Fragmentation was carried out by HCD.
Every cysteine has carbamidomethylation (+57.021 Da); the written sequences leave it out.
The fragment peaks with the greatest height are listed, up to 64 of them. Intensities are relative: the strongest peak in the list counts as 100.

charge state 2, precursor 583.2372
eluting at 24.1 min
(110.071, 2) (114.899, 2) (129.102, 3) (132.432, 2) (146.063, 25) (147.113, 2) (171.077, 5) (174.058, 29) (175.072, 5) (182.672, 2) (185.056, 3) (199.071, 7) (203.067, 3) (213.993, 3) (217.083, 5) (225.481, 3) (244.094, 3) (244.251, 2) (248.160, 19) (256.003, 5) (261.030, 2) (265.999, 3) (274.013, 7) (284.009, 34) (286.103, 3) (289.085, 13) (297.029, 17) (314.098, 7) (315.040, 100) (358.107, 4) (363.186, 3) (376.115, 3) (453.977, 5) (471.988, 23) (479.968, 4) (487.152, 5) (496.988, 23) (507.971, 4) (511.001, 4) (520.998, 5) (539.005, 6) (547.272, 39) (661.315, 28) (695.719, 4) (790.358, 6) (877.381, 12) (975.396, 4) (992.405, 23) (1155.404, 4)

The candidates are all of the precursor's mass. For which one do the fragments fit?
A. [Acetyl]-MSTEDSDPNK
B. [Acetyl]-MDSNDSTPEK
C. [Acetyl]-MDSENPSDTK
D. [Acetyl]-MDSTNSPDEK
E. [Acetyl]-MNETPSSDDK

It's C: [Acetyl]-MDSENPSDTK. Matched b and y ions stand at 3 for A, 7 for B, 11 for C, 7 for D and 3 for E.

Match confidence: 0.99
Annotation: {"y1-18": 129.102, "a1": 146.063, "y1": 147.113, "b1": 174.058, "int DS-28": 175.072, "int DS-18": 185.056, "int SE-18": 199.071, "int DS": 203.067, "int SE": 217.083, "int EN": 244.094, "y2": 248.160, "b2": 289.085, "b3-18": 358.107, "y3": 363.186, "b3": 376.115, "b4-18": 487.152, "y5": 547.272, "y6": 661.315, "y7": 790.358, "y8": 877.381, "y9-17": 975.396, "y9": 992.405}